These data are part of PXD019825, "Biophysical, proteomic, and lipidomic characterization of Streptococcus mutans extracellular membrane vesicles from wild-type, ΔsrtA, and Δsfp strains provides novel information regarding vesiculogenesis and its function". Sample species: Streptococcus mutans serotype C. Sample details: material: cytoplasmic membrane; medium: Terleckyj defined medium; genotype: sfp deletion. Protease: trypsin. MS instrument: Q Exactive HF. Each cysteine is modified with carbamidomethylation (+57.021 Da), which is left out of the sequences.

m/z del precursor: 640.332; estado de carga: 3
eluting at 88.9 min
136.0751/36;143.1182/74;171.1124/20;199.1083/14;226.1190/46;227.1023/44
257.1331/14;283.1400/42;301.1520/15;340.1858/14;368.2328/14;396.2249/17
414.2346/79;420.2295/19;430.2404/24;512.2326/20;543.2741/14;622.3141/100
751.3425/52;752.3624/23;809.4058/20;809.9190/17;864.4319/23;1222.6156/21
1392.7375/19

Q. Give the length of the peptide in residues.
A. 17 amino acid residues.

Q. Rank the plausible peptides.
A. GLMPQGITEKIEAMCLK
How sure: 0.99

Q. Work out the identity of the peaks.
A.
143.1182 → a2
171.1124 → b2
226.1190 → PQ internal
283.1400 → PQG internal
396.2249 → PQGI internal
420.2295 → y3
622.3141 → y5
751.3425 → y6
809.4058 → y14 2+
864.4319 → y7
1222.6156 → y10
1392.7375 → y12